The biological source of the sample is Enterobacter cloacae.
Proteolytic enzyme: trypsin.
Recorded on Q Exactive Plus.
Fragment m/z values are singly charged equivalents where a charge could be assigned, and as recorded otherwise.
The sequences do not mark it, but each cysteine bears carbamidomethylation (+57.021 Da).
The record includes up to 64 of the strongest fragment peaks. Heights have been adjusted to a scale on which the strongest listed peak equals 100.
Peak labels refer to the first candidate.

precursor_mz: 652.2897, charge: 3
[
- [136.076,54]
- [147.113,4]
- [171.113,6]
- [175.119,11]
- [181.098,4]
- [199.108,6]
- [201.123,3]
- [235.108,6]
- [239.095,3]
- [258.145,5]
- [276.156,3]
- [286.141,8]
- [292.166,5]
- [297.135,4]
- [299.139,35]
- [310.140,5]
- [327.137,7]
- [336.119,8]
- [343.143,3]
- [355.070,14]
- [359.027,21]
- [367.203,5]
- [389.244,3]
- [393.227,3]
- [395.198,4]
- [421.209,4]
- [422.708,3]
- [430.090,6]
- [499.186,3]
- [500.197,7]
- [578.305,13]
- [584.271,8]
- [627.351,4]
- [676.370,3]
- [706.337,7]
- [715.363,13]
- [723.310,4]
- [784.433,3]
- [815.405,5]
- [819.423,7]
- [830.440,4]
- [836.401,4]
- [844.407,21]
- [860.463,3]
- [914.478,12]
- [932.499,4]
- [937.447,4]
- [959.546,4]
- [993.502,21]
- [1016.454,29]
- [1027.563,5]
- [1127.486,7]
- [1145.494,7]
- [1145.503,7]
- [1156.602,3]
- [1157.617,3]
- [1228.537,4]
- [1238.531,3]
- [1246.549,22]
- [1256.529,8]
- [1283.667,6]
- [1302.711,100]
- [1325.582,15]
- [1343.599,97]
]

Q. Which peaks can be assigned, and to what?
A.
- 1343.60: y12
- 136.08: immonium Y
- 299.14: a2
- 1016.45: y9
- 1246.55: y11
- 844.41: y7
- 1325.58: y12-H2O
- 715.36: y6
- 578.31: y5
- 175.12: y1
- 336.12: internal YDG
- 286.14: internal DGL
- 1145.49: y10
- 500.20: internal PTEGN(deam)
- 327.14: b2
- 1127.49: y10-H2O
- 171.11: internal GL
- 199.11: internal PT
- 181.10: internal PT-H2O
- 1228.54: y11-H2O
- 393.23: y3
- 499.19: b4
- 422.71: y7^2+

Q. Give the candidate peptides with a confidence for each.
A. YYDGLPTEGN(deam)EHGQAFR - near certain

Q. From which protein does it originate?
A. Fumarate hydratase class I (HWQ14_17640, A0A7H8UI07), residues 252 to 268 (other genes whose proteins hold it: 8).

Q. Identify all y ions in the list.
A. y1, y3, y5, y6, y7, y9, y10, y11 and y12.

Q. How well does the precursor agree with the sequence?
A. -1.0 ppm, based on a calculated m/z of 652.2904.